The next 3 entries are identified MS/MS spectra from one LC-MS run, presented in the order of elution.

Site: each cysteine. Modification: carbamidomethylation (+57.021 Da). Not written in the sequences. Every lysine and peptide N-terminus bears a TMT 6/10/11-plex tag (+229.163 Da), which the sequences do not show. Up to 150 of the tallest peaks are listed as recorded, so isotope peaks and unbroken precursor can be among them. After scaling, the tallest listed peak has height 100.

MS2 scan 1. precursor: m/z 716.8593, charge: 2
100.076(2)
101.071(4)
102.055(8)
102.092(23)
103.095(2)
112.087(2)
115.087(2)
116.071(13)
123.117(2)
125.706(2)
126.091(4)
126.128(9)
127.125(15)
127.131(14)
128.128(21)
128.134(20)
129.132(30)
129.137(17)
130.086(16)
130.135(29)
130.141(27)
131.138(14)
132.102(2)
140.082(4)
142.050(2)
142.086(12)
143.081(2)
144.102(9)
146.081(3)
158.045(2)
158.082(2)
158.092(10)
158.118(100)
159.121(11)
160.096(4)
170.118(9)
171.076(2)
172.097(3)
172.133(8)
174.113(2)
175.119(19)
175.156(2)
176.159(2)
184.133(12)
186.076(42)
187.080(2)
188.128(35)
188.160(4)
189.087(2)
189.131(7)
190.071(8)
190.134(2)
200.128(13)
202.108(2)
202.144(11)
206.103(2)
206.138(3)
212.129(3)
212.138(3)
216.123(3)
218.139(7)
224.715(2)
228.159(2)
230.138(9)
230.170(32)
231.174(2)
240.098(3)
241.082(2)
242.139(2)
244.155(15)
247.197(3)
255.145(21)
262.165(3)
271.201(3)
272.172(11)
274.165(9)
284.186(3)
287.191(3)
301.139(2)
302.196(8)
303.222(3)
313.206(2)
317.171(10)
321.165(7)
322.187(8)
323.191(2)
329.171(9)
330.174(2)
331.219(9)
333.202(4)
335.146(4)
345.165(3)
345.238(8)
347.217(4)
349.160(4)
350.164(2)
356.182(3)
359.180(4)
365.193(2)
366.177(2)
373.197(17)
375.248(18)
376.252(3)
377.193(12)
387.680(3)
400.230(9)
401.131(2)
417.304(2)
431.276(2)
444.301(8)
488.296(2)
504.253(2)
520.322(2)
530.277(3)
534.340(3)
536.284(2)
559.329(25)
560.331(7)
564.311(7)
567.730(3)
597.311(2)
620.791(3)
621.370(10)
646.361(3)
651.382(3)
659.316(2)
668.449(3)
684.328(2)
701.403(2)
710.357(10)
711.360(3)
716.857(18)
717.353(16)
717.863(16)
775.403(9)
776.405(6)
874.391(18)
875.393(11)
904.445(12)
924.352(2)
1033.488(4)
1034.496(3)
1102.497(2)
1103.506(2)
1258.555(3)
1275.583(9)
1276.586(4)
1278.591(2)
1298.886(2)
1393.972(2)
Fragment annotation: 175.119 -> y1, 272.172 -> y2, 400.230 -> y3, 874.391 -> y7, 1102.497 -> y9, 331.219 -> b1, 444.301 -> b2, 559.329 -> b3, 646.361 -> b4, 775.403 -> b5, 904.445 -> b6, 1033.488 -> b7, 158.092 -> y1-NH3, 255.145 -> y2-NH3, 303.222 -> a1, 716.857 -> p++, 101.071 -> Q immonium, 102.055 -> E immonium, 112.087 -> R-NH3 immonium, 230.170 -> tag ion, 126.128 -> reporter, 127.125 -> reporter, 127.131 -> reporter, 128.128 -> reporter, 128.134 -> reporter, 129.132 -> reporter, 129.137 -> reporter, 130.135 -> reporter, 130.141 -> reporter, 131.138 -> reporter, 231.174 -> tag ion isotope, 560.331 -> b3 isotope, 717.353 -> p++ isotope, 776.405 -> b5 isotope, 875.393 -> y7 isotope, 1034.496 -> b7 isotope, 1103.506 -> y9 isotope
Best hit: TLDSEEEQPR
Conf.: 99%
Not ruled out: n/a
Explained intensity: 39% | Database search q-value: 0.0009 | Order taken from the database: none

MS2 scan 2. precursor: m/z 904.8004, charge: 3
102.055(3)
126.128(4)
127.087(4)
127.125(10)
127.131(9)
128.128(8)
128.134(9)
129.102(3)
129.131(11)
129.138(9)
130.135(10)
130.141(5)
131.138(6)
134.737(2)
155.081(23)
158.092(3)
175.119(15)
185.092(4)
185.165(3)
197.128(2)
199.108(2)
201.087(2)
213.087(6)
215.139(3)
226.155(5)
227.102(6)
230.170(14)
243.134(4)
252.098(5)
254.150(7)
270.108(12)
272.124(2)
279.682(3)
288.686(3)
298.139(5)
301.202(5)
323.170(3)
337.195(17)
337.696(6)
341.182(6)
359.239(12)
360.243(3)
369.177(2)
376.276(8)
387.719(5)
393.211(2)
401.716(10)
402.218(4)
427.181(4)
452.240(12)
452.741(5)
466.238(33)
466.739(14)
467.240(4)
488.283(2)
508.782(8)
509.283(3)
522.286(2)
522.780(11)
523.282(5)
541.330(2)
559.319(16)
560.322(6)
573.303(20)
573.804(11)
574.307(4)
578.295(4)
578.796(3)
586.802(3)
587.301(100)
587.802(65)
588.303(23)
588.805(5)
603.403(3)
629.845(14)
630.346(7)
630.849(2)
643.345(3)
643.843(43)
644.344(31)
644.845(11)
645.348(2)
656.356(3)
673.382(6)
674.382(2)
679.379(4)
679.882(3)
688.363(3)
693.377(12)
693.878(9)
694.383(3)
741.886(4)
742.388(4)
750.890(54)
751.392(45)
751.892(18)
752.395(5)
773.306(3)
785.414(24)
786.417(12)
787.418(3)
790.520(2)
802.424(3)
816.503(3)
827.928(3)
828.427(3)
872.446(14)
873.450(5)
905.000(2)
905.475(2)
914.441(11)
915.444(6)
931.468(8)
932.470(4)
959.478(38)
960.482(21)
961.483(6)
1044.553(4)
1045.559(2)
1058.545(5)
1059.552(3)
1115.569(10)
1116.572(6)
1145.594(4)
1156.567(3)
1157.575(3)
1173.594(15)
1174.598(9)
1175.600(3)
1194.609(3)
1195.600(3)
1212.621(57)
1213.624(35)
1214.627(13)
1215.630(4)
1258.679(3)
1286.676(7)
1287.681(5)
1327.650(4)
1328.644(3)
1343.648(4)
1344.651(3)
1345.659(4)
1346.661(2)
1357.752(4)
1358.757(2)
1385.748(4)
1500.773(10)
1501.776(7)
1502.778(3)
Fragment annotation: 175.119 -> y1, 359.239 -> y3, 488.283 -> y4, 559.319 -> y5, 688.363 -> y6, 785.414 -> y7, 393.211 -> y7++, 872.446 -> y8, 959.478 -> y9, 1058.545 -> y10, 1115.569 -> y11, 1212.621 -> y12, 1327.650 -> y13, 279.682 -> b3++, 673.382 -> b4, 337.195 -> b4++, 802.424 -> b5, 401.716 -> b5++, 931.468 -> b6, 466.238 -> b6++, 1044.553 -> b7, 522.780 -> b7++, 1173.594 -> b8, 587.301 -> b8++, 1286.676 -> b9, 643.843 -> b9++, 1385.748 -> b10, 693.377 -> b10++, 1500.773 -> b11, 750.890 -> b11++, 827.928 -> b13++, 158.092 -> y1-NH3, 1194.609 -> y12-H2O, 1195.600 -> y12-NH3, 541.330 -> b3-NH3, 656.356 -> b4-NH3, 914.441 -> b6-NH3, 1156.567 -> b8-NH3, 578.295 -> b8-H2O++, 741.886 -> b11-H2O++, 1145.594 -> a8, 1258.679 -> a9, 1357.752 -> a10, 127.087 -> int(PG-CO), 155.081 -> int(PG), 185.092 -> int(SP), 199.108 -> int(PE-CO), 201.087 -> int(EA), 213.087 -> int(DP), 215.139 -> int(EI-CO), 227.102 -> int(PE), 243.134 -> int(EI), 254.150 -> int(PGV), 270.108 -> int(DPG), 272.124 -> int(SSP), 298.139 -> int(PEA), 341.182 -> int(PGVS), 369.177 -> int(VDPG), 427.181 -> int(PEAE), 102.055 -> E immonium, 230.170 -> tag ion, 126.128 -> reporter, 127.125 -> reporter, 127.131 -> reporter, 128.128 -> reporter, 128.134 -> reporter, 129.131 -> reporter, 129.138 -> reporter, 130.135 -> reporter, 130.141 -> reporter, 131.138 -> reporter, 337.696 -> b4++ isotope, 360.243 -> y3 isotope, 402.218 -> b5++ isotope, 466.739 -> b6++ isotope, 467.240 -> b6++ 2nd isotope, 523.282 -> b7++ isotope, 560.322 -> y5 isotope, 578.796 -> b8-H2O++ isotope, 587.802 -> b8++ isotope, 588.303 -> b8++ 2nd isotope, 588.805 -> b8++ 3rd isotope, 644.344 -> b9++ isotope, 644.845 -> b9++ 2nd isotope, 645.348 -> b9++ 3rd isotope, 674.382 -> b4 isotope, 693.878 -> b10++ isotope, 694.383 -> b10++ 2nd isotope, 742.388 -> b11-H2O++ isotope, 751.392 -> b11++ isotope, 751.892 -> b11++ 2nd isotope, 752.395 -> b11++ 3rd isotope, 786.417 -> y7 isotope, 787.418 -> y7 2nd isotope, 828.427 -> b13++ isotope, 873.450 -> y8 isotope, 915.444 -> b6-NH3 isotope, 932.470 -> b6 isotope, 960.482 -> y9 isotope, 961.483 -> y9 2nd isotope, 1045.559 -> b7 isotope, 1059.552 -> y10 isotope, 1116.572 -> y11 isotope, 1157.575 -> b8-NH3 isotope, 1174.598 -> b8 isotope, 1175.600 -> b8 2nd isotope, 1213.624 -> y12 isotope, 1214.627 -> y12 2nd isotope, 1215.630 -> y12 3rd isotope, 1287.681 -> b9 isotope, 1328.644 -> y13 isotope, 1358.757 -> a10 isotope, 1501.776 -> b11 isotope, 1502.778 -> b11 2nd isotope
Best hit: TARDEEIELVDPGVSSPEAEALR
Conf.: 99%
Not ruled out: n/a
Explained intensity: 87% | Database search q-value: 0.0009 | Order taken from the database: T1-R3, A21-L22

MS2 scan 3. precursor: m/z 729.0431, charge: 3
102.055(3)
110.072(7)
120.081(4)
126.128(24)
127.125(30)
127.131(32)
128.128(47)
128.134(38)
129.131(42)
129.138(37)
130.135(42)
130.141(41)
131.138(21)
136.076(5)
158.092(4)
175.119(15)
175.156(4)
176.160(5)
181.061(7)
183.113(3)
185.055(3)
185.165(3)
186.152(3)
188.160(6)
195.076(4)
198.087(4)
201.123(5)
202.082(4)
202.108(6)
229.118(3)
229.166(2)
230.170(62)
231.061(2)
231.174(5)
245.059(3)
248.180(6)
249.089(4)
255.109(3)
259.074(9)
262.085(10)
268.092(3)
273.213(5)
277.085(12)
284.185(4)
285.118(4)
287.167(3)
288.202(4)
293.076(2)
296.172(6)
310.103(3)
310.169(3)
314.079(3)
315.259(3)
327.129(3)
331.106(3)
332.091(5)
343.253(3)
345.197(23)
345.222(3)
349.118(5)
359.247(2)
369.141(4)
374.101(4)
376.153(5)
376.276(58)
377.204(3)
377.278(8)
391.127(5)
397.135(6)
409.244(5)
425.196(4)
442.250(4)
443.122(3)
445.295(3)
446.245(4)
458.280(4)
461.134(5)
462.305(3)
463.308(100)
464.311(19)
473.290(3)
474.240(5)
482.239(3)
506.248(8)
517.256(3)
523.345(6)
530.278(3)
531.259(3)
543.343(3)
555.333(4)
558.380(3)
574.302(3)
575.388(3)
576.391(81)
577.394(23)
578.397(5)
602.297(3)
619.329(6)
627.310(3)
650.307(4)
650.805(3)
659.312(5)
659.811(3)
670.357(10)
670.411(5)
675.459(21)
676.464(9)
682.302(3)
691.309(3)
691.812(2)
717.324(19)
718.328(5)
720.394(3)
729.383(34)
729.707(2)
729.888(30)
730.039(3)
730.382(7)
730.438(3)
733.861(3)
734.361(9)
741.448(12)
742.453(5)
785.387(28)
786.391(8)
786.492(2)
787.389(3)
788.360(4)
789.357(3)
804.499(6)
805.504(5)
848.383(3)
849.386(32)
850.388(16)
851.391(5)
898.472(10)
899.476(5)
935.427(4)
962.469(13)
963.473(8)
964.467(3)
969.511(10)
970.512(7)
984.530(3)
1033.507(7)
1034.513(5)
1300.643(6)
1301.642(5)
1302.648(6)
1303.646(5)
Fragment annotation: 376.276 -> y1, 463.308 -> y2, 576.391 -> y3, 675.459 -> y4, 804.499 -> y5, 377.204 -> b1, 506.248 -> b2, 619.329 -> b3, 734.361 -> b4, 849.386 -> b5, 962.469 -> b6, 1033.507 -> b7, 359.247 -> y1-NH3, 445.295 -> y2-H2O, 558.380 -> y3-H2O, 786.492 -> y5-H2O, 442.250 -> b2-CH4SO, 555.333 -> b3-CH4SO, 670.357 -> b4-CH4SO, 785.387 -> b5-CH4SO, 898.472 -> b6-CH4SO, 969.511 -> b7-CH4SO, 183.113 -> int(IS-H2O), 201.123 -> int(IS), 202.082 -> int(SN), 229.118 -> int(ID), 231.061 -> int(DD), 249.089 -> int(M[+15.9949]E-CO), 259.074 -> int(M[+15.9949]E-H2O), 262.085 -> int(NM[+15.9949]), 277.085 -> int(M[+15.9949]E), 331.106 -> int(SNM[+15.9949]-H2O), 349.118 -> int(SNM[+15.9949]), 376.153 -> int(M[+15.9949]EV), 391.127 -> int(NM[+15.9949]E), 102.055 -> E immonium, 230.170 -> tag ion, 126.128 -> reporter, 127.125 -> reporter, 127.131 -> reporter, 128.128 -> reporter, 128.134 -> reporter, 129.131 -> reporter, 129.138 -> reporter, 130.135 -> reporter, 130.141 -> reporter, 131.138 -> reporter, 231.174 -> tag ion isotope, 377.278 -> y1 isotope, 464.311 -> y2 isotope, 577.394 -> y3 isotope, 578.397 -> y3 2nd isotope, 676.464 -> y4 isotope, 786.391 -> b5-CH4SO isotope, 787.389 -> b5-CH4SO 2nd isotope, 805.504 -> y5 isotope, 850.388 -> b5 isotope, 851.391 -> b5 2nd isotope, 899.476 -> b6-CH4SO isotope, 963.473 -> b6 isotope, 970.512 -> b7-CH4SO isotope, 1034.513 -> b7 isotope
Best hit: M[+15.9949]EIDDLASNM[+15.9949]EVISK
Conf.: 99%
Not ruled out: n/a
Explained intensity: 70% | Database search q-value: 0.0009 | Order taken from the database: S8-M10

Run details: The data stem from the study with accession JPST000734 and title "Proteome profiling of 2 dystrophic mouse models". Organism of origin: Mus musculus. Sample details: strain: C57BL/6 background; material: tibialis anterior muscle; health: mixed: healthy and Duchenne muscular dystrophy models; time: 16 weeks of age; multiplexed genotypes: wild type, mdx, mdx52 (3 mice each); fraction: IEF fraction 14. Digestion enzyme: trypsin. The fragmentation method was HCD, and the measurements were made on Q Exactive.